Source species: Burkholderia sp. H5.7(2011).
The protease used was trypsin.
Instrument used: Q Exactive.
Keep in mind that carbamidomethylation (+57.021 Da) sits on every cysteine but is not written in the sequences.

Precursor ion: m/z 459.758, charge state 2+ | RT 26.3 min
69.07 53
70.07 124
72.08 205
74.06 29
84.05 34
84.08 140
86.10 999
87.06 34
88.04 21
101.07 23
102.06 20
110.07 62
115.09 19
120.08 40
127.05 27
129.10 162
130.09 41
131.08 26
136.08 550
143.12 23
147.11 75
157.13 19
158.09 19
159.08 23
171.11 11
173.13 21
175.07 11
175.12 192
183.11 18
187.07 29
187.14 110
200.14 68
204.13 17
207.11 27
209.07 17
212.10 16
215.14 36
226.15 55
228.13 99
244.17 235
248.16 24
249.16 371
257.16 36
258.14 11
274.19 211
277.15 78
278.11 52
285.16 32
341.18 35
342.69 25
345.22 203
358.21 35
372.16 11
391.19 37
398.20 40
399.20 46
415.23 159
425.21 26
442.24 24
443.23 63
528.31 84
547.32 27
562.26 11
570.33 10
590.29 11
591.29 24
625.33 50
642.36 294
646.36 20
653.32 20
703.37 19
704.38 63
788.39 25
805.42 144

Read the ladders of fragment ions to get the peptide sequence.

The precursor ion (m/z 459.758, charge 2+) has a neutral mass of 917.501 Da.

The y ladder begins at 19.018 (water plus a proton) and is read from the C-terminus:
y1 147.11: +128.09 = K
y2 244.17: +97.06 = P
y3 358.21: +114.04 = N
y4 415.23: +57.02 = G
y5 528.31: +113.08 = L/I
y6 642.36: +114.05 = N
y7 805.42: +163.06 = Y
What remains between the final y ion and the whole peptide (MH+)? 113.09 = L/I

This spectrum was matched to IYNIGNPK, which has a computed mass of 917.497 Da. Caveat: nothing in these steps tells L from I.

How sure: near certain
Peak assignments: immonium P at 70.07, immonium K-NH3 at 84.08, immonium L/I at 86.10, immonium N at 87.06, y1-H2O at 129.10, y1-NH3 at 130.09, immonium Y at 136.08, int. IG-CO at 143.12, y1 at 147.11, int. IG at 171.11, int. NI-CO at 200.14, int. NP at 212.10, y2-H2O at 226.15, int. NI at 228.13, y2 at 244.17, a2 at 249.16, b2 at 277.15, int. YN at 278.11, int. NIG at 285.16, y3-NH3 at 341.18, y3 at 358.21, y4-NH3 at 398.20, int. NIGN at 399.20, y4 at 415.23, y5 at 528.31, y6-NH3 at 625.33, y6 at 642.36, y7-NH3 at 788.39, y7 at 805.42